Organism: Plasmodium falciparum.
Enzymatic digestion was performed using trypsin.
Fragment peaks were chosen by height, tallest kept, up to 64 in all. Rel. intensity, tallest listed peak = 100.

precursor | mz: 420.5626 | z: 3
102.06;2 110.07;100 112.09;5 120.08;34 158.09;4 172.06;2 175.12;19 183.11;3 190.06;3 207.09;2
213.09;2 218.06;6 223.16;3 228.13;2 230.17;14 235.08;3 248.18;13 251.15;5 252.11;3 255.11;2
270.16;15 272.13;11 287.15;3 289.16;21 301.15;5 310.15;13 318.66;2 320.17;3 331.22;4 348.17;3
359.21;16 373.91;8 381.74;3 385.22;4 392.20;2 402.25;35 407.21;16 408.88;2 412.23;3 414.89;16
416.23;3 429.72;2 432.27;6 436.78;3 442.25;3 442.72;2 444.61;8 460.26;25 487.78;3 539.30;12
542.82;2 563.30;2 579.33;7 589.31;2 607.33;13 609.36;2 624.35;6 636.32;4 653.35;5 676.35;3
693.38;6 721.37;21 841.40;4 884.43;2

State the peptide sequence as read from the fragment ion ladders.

Precursor m/z 420.5626 at 3+ works out to 1258.666 Da neutral mass.

y series, reading in from the C-terminus, initial value water plus a proton (19.018):
y1 175.12: +156.10 = R
y2 289.16: +114.04 = N
y3 402.25: +113.09 = L/I
y4 539.30: +137.05 = H
y5 653.35: +114.05 = N
What remains between the final y ion and the whole peptide (MH+)? 606.32 = residues left unassigned

b series | from N-terminus | start H+ (1.007):
b1 359.21: +358.20 = E with the terminal +229.16
b2 460.26: +101.05 = T
b3 607.33: +147.07 = F
b4 721.37: +114.04 = N

This spectrum was matched to [TMT6plex]-ETFNHLNR, which has a computed mass of 1258.662 Da. Caveat: nothing in these steps tells L from I.

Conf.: 0.99
Fragment ions: imm H = 110.07, y3 = 402.25, imm F = 120.08, b2 = 460.26, b4 = 721.37, y2 = 289.16, y1 = 175.12, b1 = 359.21, parent-NH3 3+ = 414.89, y4 2+ = 270.16, cleaved tag = 230.17, b3 = 607.33, y4 = 539.30, y2-NH3 = 272.13, a3 = 579.33, a4 = 693.38, a2 = 432.27, y5 = 653.35, imm R-NH3 = 112.09, internal HL = 251.15, b5-NH3 = 841.40, a1 = 331.22, y5-NH3 = 636.32, y3-NH3 = 385.22, y1-NH3 = 158.09, internal HL-CO = 223.16, b2-H2O = 442.25, internal NH = 252.11, b3-H2O = 589.31, y7-NH3 2+ = 442.72, y7-NH3 = 884.43, b5 2+ = 429.72, imm E = 102.06, y6-NH3 2+ = 392.20, internal LN = 228.13, y5-NH3 2+ = 318.66